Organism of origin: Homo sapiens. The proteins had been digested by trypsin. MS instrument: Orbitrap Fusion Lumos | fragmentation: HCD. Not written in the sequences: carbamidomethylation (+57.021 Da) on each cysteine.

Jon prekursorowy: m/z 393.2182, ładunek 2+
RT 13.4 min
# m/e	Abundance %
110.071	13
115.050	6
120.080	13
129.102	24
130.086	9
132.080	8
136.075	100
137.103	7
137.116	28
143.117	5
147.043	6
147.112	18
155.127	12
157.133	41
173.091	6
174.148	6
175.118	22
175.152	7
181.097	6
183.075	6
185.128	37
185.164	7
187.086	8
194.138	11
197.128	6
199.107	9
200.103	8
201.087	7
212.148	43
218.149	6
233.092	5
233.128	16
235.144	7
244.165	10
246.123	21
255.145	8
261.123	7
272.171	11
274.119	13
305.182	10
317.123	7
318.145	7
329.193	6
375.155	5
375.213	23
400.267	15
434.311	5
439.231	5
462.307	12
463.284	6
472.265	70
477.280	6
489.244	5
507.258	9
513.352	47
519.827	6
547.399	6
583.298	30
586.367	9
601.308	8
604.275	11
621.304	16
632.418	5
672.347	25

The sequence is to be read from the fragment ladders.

The precursor m/z of 393.2182 at charge 2+ translates to a neutral mass of 784.422 Da.

y ions, from the C-terminus, starting at water plus a proton (19.018):
y1 155.127: +136.109 = K(+8.01)
y2 212.148: +57.021 = G
y3 375.213: +163.065 = Y
y4 472.265: +97.052 = P
y5 601.308: +129.043 = E
y6 672.347: +71.039 = A
Gap between the last y ion and the whole peptide (MH+): 113.08 = L/I

The match is LAEPYGK(+8) (calculated mass 784.421 Da). Caveat: nothing in these steps tells L from I.

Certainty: 99%
Fragment assignments: {"immonium Y": 136.075, "y1-18": 137.116, "y1": 155.127, "a2": 157.133, "internal AE-28": 173.091, "internal AE-18": 183.075, "b2": 185.128, "y2-18": 194.138, "internal AE": 201.087, "y2": 212.148, "internal PY-28": 233.128, "internal PY": 261.123, "internal PYG": 318.145, "y3": 375.213, "y4": 472.265, "y5-18": 583.298, "y5": 601.308, "y6": 672.347}